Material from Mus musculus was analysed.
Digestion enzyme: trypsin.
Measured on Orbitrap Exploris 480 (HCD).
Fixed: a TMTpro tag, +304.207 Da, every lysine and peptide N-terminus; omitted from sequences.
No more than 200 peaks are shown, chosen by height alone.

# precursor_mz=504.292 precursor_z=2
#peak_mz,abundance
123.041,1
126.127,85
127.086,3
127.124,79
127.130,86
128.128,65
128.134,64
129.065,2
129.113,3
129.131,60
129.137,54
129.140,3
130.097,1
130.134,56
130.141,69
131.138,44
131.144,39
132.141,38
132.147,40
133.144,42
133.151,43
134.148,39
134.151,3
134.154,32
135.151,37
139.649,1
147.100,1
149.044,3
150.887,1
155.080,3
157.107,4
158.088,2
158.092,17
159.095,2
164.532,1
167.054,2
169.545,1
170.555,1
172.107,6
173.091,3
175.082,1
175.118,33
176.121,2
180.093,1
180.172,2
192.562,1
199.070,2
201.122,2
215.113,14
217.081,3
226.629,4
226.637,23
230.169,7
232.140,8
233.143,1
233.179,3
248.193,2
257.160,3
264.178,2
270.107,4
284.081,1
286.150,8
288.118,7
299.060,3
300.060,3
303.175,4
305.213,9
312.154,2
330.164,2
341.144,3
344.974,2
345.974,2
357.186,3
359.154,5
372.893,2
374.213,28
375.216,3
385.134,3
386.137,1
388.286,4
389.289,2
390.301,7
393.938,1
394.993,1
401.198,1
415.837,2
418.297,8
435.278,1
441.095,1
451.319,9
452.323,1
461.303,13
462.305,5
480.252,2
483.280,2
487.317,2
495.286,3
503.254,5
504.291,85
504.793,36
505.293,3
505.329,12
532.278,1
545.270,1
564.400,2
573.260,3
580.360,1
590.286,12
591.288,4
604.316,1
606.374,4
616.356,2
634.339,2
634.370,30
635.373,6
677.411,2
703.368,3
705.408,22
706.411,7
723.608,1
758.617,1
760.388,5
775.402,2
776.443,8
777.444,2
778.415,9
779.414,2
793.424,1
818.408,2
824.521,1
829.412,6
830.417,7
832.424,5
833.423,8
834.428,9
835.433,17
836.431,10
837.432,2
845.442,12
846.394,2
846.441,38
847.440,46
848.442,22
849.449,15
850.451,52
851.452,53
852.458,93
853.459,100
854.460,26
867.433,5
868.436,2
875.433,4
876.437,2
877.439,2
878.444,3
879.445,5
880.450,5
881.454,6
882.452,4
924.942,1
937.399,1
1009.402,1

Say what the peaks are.
y1+: 175.12
y2+: 232.14
y3+: 303.18
y4+: 374.21
y6+: 590.29
b1+: 418.30
b3+: 634.37
b4+: 705.41
b5+: 776.44
y1-H2O+: 157.11
y1-NH3+: 158.09
y2-NH3+: 215.11
y3-NH3+: 286.15
y4-NH3+: 357.19
y6-NH3+: 573.26
b2-H2O+: 487.32
b3-H2O+: 616.36
a1+: 390.30
a3+: 606.37
a4+: 677.41
parent-H2O++: 495.29
parent++: 504.29
int. SEA-H2O: 270.11
int. SEA: 288.12
int. SEAA: 359.15
immonium R: 129.11
cleaved tag: 305.21
reporter: 126.13
reporter: 127.12
reporter: 127.13
reporter: 128.13
reporter: 128.13
reporter: 129.13
reporter: 129.14
reporter: 129.14
reporter: 130.13
reporter: 130.14
reporter: 131.14
reporter: 131.14
reporter: 132.14
reporter: 132.15
reporter: 133.14
reporter: 133.15
reporter: 134.15
reporter: 134.15
reporter: 134.15
reporter: 135.15
y1-NH3+ M+1: 159.10
y1+ M+1: 176.12
y2+ M+1: 233.14
y4+ M+1: 375.22
parent++ M+1: 504.79
parent++ M+2: 505.29
y6+ M+1: 591.29
b3+ M+1: 635.37
b4+ M+1: 706.41
b5+ M+1: 777.44

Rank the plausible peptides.
LSEAAGR
Confidence: fairly confident, 90%

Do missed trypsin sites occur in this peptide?
The peptide contains none.

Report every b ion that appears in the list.
b1, b3, b4 and b5.

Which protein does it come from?
Peroxisomal biogenesis factor 19 (Pex19, Q8VCI5), residues 108 to 114.